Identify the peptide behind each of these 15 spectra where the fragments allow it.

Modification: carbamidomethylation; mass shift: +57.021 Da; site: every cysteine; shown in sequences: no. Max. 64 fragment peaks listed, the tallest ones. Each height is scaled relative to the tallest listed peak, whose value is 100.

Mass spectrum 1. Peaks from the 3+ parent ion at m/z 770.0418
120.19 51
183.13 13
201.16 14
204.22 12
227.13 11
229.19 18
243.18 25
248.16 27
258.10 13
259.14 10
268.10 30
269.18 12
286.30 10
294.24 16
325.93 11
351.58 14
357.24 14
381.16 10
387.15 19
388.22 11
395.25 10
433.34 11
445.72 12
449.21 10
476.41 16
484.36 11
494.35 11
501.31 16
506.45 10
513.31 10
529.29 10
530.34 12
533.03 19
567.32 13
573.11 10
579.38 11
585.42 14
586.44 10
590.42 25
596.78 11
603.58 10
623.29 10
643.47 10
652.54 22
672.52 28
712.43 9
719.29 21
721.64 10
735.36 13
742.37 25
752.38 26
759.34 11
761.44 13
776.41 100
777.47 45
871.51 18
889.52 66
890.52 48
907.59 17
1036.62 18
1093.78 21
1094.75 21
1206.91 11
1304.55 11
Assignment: DLQSS(ph)PPSLPLGFLGEGDAVTK [0.75]; else DLQS(ph)SPPSLPLGFLGEGDAVTK [0.15]
The fragments leave the site open.
Protein: Transcription factor SOX-13 (SOX13, Q9UN79); Organism: Homo sapiens
Fragment matches under the best match: 120.19 (imm F) | 201.16 (a2) | 229.19 (b2) | 248.16 (y2) | 357.24 (b3) | 513.31 (b5-98) | 590.42 (y6) | 652.54 (y13^2) | 719.29 (y7) | 752.38 (y15^2) | 776.41 (y8) | 777.47 (y8+i) | 871.51 (y9-18) | 889.52 (y9) | 890.52 (y9+i) | 907.59 (b9-98) | 1036.62 (y10)

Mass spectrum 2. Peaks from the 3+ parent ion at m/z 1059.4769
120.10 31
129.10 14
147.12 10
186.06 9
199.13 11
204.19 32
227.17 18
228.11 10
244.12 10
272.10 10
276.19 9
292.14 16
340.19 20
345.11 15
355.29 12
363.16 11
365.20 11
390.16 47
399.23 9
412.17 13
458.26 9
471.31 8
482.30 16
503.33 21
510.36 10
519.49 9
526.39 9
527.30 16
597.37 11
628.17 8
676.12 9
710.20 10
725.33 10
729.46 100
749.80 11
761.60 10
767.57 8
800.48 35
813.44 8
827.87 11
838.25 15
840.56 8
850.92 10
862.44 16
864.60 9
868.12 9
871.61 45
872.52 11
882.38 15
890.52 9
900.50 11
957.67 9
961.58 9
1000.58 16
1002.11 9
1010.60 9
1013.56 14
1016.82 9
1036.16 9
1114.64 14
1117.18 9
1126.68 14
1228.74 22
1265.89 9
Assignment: SGFAFSSSELLDNS(ph)PSEINNEAAPEIWGK [0.90]; else SGFAFSSSELLDNSPS(ph)EINNEAAPEIWGK [0.05]
The fragments leave the site open.
Modified residues: phosphorylation on S14; Protein: Protein prune homolog 2 (PRUNE2, Q8WUY3); Organism: Homo sapiens; Order not shown by the fragments: S1-F3, S7-E9, D12-S14, P15-I18, P24-E25
Fragment matches under the best match: 120.10 (imm F) | 147.12 (y1) | 204.19 (y2) | 292.14 (b3) | 363.16 (b4) | 390.16 (y3) | 482.30 (a5) | 503.33 (y4) | 510.36 (b5) | 597.37 (b6) | 729.46 (y6) | 761.60 (b15-98^2) | 800.48 (y7) | 827.87 (y15^2) | 862.44 (y16-98^2) | 871.61 (y8) | 872.52 (y8+i) | 882.38 (b9-18) | 900.50 (b9) | 1000.58 (y9) | 1013.56 (b10) | 1114.64 (y10) | 1126.68 (b11) | 1228.74 (y11)

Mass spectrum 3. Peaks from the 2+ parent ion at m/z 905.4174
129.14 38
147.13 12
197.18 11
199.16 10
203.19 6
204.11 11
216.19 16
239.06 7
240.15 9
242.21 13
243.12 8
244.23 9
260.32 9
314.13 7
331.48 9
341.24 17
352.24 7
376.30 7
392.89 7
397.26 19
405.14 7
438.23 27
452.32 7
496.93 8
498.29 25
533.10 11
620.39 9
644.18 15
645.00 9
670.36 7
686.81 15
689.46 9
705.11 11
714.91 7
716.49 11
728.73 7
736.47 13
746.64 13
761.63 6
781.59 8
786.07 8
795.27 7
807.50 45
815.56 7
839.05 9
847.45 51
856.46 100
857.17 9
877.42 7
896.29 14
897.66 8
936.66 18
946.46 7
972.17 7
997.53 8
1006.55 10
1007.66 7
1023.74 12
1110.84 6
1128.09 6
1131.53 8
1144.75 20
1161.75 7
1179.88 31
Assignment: SDDSKSS(ph)SPELVTHLK [0.50]; else SDDSKS(ph)SSPELVTHLK [0.40]; else SDDSKSSS(ph)PELVTHLK [0.10]
The fragments leave the site open.
Protein: Rho GTPase-activating protein 1 (ARHGAP1, Q07960); Organism: Homo sapiens
Fragment matches under the best match: 129.14 (y1-18) | 147.13 (y1) | 203.19 (b2) | 242.21 (y2-18) | 260.32 (y2) | 397.26 (y3) | 405.14 (b4) | 498.29 (y4) | 533.10 (b5) | 620.39 (b6) | 689.46 (b7-98) | 856.46 (parent-98^2) | 857.17 (b8-17) | 896.29 (parent-18^2) | 936.66 (y8) | 1006.55 (y9-17) | 1007.66 (y9-17+i) | 1023.74 (y9) | 1179.88 (y11-98)

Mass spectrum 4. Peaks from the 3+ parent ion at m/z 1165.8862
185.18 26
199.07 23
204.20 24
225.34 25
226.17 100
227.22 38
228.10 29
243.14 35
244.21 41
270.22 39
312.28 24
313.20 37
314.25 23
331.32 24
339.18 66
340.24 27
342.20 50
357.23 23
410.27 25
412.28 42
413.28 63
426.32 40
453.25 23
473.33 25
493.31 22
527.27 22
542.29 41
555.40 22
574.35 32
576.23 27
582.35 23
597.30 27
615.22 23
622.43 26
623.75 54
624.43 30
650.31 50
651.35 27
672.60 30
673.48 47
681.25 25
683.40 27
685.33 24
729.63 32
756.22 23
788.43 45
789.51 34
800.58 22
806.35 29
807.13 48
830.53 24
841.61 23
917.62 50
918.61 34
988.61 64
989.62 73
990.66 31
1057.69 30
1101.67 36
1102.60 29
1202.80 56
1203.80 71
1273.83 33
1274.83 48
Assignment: RLS(ph)NVSSSGS(ph)INLLES(ph)PQLATLAEDVTAALAK [0.15]; else RLS(ph)NVSSS(ph)GS(ph)INLLESPQLATLAEDVTAALAK [0.10]; else RLS(ph)NVSS(ph)SGS(ph)INLLESPQLATLAEDVTAALAK [0.10]; else RLS(ph)NVS(ph)SSGS(ph)INLLESPQLATLAEDVTAALAK [0.10]
The fragments leave the site open.
Fragment matches under the best match: 270.22 (b2) | 313.20 (y3-18) | 331.32 (y3) | 339.18 (b3-98) | 453.25 (b4-98) | 473.33 (y5) | 574.35 (y6) | 650.31 (b5) | 651.35 (b5+i) | 673.48 (y7) | 788.43 (y8) | 806.35 (b7-18 or y16^2) | 917.62 (y9) | 918.61 (y9+i) | 988.61 (y10) | 1101.67 (y11) | 1102.60 (y11+i) | 1202.80 (y12) | 1273.83 (y13)

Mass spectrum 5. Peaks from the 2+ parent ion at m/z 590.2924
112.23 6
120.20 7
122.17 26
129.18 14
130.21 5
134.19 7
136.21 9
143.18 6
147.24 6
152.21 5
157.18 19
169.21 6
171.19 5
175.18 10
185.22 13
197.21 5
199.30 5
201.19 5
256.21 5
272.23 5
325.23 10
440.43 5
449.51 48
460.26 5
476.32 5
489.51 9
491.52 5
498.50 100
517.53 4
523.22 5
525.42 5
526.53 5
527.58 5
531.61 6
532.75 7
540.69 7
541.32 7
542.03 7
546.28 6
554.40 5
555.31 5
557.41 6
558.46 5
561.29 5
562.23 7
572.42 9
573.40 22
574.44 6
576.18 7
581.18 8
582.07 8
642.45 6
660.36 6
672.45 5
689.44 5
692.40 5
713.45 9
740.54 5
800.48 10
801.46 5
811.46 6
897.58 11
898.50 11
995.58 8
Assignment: ALPSAS(ph)PTSIR [0.98]
Modified residues: phosphorylation on S6; Protein: Gamma-aminobutyric acid receptor subunit alpha-4 (GABRA4, P48169); Organism: Homo sapiens; Order not shown by the fragments: A1-L2, T8-I10
Fragment matches: 157.18 (a2 or y1-18) | 175.18 (y1) | 185.22 (b2) | 440.43 (b5) | 449.51 (y9-98^2) | 476.32 (y4) | 489.51 (y9-18^2) | 498.50 (y9^2) | 573.40 (y5) | 574.44 (y5+i) | 581.18 (parent-18^2) | 642.45 (y6-98) | 713.45 (y7-98) | 740.54 (y6) | 800.48 (y8-98) | 801.46 (y8-98+i) | 811.46 (y7) | 897.58 (y9-98) | 898.50 (y8) | 995.58 (y9)

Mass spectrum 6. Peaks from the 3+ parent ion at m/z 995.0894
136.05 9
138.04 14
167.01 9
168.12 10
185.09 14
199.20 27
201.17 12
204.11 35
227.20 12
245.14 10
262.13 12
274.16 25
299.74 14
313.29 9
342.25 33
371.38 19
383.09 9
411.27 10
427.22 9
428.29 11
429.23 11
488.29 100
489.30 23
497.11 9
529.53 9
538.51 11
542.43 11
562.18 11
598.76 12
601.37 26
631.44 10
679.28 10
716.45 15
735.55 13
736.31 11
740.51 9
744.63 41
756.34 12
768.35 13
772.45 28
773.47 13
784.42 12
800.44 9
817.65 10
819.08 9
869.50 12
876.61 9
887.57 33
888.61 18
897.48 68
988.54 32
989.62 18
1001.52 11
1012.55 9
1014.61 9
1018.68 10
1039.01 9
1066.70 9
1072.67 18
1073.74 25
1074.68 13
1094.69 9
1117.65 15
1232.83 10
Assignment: none found

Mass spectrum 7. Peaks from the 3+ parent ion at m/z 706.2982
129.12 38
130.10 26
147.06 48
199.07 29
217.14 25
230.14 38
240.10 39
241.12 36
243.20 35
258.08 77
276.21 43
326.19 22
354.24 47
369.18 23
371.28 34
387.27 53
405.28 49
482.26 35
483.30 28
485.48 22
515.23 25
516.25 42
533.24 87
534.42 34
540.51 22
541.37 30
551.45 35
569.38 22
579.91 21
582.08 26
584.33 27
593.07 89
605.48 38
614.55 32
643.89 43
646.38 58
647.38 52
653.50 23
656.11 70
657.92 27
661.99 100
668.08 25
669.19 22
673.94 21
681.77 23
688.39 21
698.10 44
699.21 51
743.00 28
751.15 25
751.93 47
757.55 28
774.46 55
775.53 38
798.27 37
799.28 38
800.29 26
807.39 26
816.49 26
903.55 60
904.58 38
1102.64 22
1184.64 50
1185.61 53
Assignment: QEIESETTS(ph)EEQIQEEK [0.80]; else QEIESETT(ph)SEEQIQEEK [0.15]
The fragments leave the site open.
Protein: Versican core protein (VCAN, P13611); Organism: Homo sapiens
Fragment matches under the best match: 129.12 (y1-18) | 147.06 (y1) | 230.14 (a2) | 240.10 (b2-18) | 258.08 (b2) | 276.21 (y2) | 354.24 (b3-17) | 371.28 (b3) | 405.28 (y3) | 482.26 (b4-18) | 515.23 (y4-18) | 533.24 (y4) | 534.42 (y4+i) | 551.45 (y9-98^2) | 569.38 (b5-18) | 646.38 (y5) | 673.94 (parent-98^3) | 688.39 (a6) | 774.46 (y6) | 903.55 (y7) | 904.58 (y7+i)

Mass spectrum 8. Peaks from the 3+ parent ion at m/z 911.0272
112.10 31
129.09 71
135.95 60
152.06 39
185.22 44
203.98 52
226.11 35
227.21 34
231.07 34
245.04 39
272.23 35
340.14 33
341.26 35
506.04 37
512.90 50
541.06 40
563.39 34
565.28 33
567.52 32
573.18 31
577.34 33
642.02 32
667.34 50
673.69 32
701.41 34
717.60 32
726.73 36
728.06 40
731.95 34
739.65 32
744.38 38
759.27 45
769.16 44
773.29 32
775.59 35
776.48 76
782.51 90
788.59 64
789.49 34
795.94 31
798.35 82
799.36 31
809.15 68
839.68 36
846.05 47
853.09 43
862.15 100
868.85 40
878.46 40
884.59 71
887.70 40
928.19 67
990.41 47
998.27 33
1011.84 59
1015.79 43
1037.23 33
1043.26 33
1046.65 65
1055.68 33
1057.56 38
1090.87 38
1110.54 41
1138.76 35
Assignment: no reliable match

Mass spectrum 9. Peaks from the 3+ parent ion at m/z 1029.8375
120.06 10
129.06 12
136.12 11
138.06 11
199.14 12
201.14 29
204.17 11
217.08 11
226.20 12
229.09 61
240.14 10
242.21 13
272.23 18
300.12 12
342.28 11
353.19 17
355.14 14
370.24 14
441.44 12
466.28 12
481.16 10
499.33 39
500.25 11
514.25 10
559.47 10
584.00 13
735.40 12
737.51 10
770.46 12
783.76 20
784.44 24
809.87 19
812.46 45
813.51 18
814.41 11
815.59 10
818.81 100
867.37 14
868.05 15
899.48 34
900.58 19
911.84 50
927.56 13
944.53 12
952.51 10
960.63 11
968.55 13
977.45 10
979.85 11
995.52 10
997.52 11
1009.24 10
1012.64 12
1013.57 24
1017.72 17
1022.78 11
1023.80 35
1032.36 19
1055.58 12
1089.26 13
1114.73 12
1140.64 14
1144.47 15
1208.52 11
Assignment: unknown

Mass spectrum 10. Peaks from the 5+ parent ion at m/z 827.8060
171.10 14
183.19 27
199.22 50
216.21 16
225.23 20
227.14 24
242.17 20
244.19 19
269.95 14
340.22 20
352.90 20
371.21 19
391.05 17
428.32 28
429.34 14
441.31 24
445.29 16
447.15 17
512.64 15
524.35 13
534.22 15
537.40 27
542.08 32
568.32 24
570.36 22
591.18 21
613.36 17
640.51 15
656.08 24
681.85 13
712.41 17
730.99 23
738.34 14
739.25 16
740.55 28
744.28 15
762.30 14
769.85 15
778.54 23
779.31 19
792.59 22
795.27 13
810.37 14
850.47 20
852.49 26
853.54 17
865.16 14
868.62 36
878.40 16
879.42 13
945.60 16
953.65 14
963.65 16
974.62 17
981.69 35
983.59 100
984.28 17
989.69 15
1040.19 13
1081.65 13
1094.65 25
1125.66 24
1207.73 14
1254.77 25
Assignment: none found

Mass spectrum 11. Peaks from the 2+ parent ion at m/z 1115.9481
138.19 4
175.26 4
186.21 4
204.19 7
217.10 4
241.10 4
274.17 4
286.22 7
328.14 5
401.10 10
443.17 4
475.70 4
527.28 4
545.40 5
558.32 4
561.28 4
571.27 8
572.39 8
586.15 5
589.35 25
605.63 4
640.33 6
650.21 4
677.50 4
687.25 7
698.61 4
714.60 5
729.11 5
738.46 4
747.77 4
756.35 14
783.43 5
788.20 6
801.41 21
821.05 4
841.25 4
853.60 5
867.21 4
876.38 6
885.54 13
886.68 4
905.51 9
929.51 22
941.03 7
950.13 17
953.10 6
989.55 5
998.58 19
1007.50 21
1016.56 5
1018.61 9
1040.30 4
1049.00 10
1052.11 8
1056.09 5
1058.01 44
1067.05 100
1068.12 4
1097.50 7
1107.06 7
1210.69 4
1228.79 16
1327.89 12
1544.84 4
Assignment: ERDTSPDKGELVS(ph)DEEEDT [0.99]
Modified residues: phosphorylation on S13; Protein: TBC1 domain family member 2B (TBC1D2B, Q9UPU7); Organism: Homo sapiens; Order not shown by the fragments: E1-R2, T4-S5, P6-D7, G9-L11, S13-T19
Fragment matches: 217.10 (y2-18) | 286.22 (b2) | 401.10 (b3) | 561.28 (a5) | 571.27 (b5-18) | 589.35 (b5) | 756.35 (b14-98^2) | 783.43 (b7-18) | 801.41 (b7) | 821.05 (b15-98^2) | 885.54 (b16-98^2) | 905.51 (y8-98) | 929.51 (b8) | 950.13 (b17-98^2) | 1007.50 (b18-98^2) | 1018.61 (y9-98) | 1067.05 (parent-98^2) | 1097.50 (b10-18) | 1107.06 (parent-18^2) | 1210.69 (b11-18) | 1228.79 (b11) | 1327.89 (b12) | 1544.84 (y14-98)

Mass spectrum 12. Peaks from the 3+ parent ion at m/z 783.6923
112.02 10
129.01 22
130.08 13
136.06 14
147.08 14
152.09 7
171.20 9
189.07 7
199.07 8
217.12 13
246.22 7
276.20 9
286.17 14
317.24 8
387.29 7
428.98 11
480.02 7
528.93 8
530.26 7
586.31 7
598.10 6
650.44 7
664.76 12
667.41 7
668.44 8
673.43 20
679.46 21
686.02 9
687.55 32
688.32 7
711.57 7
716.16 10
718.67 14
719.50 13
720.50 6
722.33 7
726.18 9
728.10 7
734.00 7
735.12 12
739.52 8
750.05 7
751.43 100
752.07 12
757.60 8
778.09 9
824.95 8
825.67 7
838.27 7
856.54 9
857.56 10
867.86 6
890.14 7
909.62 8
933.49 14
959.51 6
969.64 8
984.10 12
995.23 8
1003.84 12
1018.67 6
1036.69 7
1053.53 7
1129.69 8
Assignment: SES(ph)TSEFKPGYSLHDTSVAVK [0.45]; else SESTS(ph)EFKPGYSLHDTSVAVK [0.25]; else SEST(ph)SEFKPGYSLHDTSVAVK [0.20]
The fragments leave the site open.
Protein: Probable G-protein coupled receptor 34 (GPR34, Q9UPC5); Organism: Homo sapiens
Fragment matches under the best match: 136.06 (imm Y) | 147.08 (y1) | 189.07 (a2) | 199.07 (b2-18) | 217.12 (b2) | 246.22 (y2) | 286.17 (b3-98) | 317.24 (y3) | 387.29 (b4-98) | 428.98 (y8^2) | 528.93 (y10^2) | 586.31 (y6-18) | 687.55 (y13^2) | 735.12 (b20^3) | 751.43 (parent-98^3) | 778.09 (parent-18^3) | 856.54 (y8) | 969.64 (y9) | 1003.84 (b19-98^2)

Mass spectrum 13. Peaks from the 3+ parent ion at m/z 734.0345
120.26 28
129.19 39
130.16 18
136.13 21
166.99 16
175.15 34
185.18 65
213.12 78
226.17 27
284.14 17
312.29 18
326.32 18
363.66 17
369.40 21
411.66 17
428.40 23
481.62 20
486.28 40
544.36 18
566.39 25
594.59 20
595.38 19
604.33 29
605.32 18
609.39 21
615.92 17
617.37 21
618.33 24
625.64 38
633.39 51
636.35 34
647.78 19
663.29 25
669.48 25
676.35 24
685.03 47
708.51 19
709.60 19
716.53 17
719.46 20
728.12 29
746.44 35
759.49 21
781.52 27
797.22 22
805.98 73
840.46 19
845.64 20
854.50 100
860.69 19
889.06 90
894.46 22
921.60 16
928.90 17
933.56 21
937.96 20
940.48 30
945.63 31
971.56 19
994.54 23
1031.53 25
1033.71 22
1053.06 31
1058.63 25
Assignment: VIIPS(ph)PPKDDSPQLSEELR [0.85]; else VIIPSPPKDDS(ph)PQLSEELR [0.15]
The fragments leave the site open.
Modified residues: phosphorylation on S5; Protein: Zinc finger protein 462 (ZNF462, Q96JM2); Organism: Homo sapiens; Order not shown by the fragments: V1-I2, P4-S5, P6-D10, P12-Q13, S15-L18
Fragment matches under the best match: 175.15 (y1) | 185.18 (a2) | 213.12 (b2) | 326.32 (b3) | 486.28 (y8^2) | 566.39 (b11-98^2) | 625.64 (y16^3) | 633.39 (y5) | 746.44 (y6) | 805.98 (y14^2) | 840.46 (y15-98^2) | 937.96 (y16^2) | 945.63 (y17-98^2) | 971.56 (y8) | 994.54 (y17^2) | 1058.63 (y9)

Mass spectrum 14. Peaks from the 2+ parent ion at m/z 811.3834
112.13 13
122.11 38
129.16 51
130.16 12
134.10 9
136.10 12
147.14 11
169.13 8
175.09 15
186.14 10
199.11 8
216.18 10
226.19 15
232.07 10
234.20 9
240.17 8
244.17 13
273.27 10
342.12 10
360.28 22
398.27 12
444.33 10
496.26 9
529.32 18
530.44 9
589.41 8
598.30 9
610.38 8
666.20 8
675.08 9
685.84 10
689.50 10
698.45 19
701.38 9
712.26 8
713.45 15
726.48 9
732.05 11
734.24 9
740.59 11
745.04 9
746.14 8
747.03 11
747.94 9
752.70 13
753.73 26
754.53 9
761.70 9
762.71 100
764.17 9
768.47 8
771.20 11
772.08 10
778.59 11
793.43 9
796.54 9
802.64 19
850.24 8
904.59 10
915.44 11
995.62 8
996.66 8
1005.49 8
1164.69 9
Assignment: unknown

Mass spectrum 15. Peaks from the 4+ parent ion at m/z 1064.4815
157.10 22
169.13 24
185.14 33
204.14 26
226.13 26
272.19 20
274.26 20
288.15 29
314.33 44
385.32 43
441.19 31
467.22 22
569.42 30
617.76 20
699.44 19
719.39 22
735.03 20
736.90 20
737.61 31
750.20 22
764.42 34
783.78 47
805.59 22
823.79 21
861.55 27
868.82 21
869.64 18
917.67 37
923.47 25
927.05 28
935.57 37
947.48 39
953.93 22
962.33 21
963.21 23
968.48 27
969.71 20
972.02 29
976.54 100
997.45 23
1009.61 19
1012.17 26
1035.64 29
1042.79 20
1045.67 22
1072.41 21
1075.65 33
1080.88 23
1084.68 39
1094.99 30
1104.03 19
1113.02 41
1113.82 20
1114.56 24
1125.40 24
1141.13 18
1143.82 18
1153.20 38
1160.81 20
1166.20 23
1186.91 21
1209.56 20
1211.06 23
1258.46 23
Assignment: LAEAPSPAPTPS(ph)PTPVEDLGPQTSTS(ph)PGRLS(ph)PDFAEELR [0.45]; else LAEAPSPAPTPSPT(ph)PVEDLGPQTSTS(ph)PGRLS(ph)PDFAEELR [0.20]; else LAEAPSPAPT(ph)PSPTPVEDLGPQTSTS(ph)PGRLS(ph)PDFAEELR [0.10]; else LAEAPS(ph)PAPTPSPTPVEDLGPQTSTS(ph)PGRLS(ph)PDFAEELR [0.05]
The fragments leave the site open.
Fragment matches under the best match: 157.10 (y1-18 or a2) | 185.14 (b2) | 288.15 (y2) | 314.33 (b3) | 385.32 (b4) | 569.42 (b6) | 719.39 (b8-18) | 737.61 (b8) | 750.20 (y19^3) | 764.42 (y6) | 861.55 (y7-18) | 927.05 (b19-98^2) | 935.57 (b10) | 963.21 (y17-98^2) | 976.54 (y8) | 1012.17 (y17^2) | 1045.67 (y9-98) | 1153.20 (y20^2) | 1160.81 (y21-98^2) | 1209.56 (y21^2) | 1211.06 (b24^2)

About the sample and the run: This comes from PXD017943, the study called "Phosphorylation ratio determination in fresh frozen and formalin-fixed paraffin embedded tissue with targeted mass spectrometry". Sample origin: Homo sapiens. Analysis was carried out on Orbitrap Fusion Lumos. Fragment m/z values are accurate only to about 0.5.